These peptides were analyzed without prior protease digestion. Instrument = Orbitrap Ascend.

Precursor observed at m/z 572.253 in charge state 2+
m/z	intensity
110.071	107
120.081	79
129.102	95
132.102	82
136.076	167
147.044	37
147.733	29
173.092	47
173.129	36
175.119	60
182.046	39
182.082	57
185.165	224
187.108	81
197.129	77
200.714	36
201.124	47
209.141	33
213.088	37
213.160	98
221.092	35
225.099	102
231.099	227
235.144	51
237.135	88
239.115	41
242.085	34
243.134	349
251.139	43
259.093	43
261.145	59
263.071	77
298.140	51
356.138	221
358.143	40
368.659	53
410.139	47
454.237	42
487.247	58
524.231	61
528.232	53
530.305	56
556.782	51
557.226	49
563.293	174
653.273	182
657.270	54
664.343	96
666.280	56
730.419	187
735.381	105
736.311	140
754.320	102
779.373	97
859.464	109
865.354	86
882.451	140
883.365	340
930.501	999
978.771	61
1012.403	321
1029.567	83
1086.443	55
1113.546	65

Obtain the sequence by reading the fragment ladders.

The neutral mass is 1142.491 Da for the 2+ precursor at m/z 572.253.

From a start of one proton (1.007), the b ions read from the N-terminal end:
b2 225.099: +224.092 = a mass that would fit H + S
b3 356.138: +131.039 = M
b5 524.231: +168.093 = a mass that would fit A + P
b6 653.273: +129.042 = E
b7 754.320: +101.047 = T
b8 883.365: +129.045 = E
b9 1012.403: +129.038 = E
The gap from the last b ion to the whole peptide (MH+, less water) is 113.09, which corresponds to L/I

The steps fix <224.092>M<168.093>ETEEL, where a mass stands for residues that they leave open. Leu and Ile weigh the same, so both are written L.

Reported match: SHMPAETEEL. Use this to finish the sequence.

SH weighs 224.091, for the gap of 224.092.
PA weighs 168.090, for the gap of 168.093.
Peptide mass: 1142.491 Da (calculated).

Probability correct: 0.99
Annotation:
243.134  y2-H2O
883.365  b8
1012.403  b9
356.138  b3
653.273  b6
736.311  b7-H2O
110.071  immonium H
754.320  b7
225.099  b2
865.354  b8-H2O
132.102  y1
524.231  b5
261.145  y2
657.270  int PAETEE
528.232  int PAETE
368.659  b7-H2O++
298.140  int PAE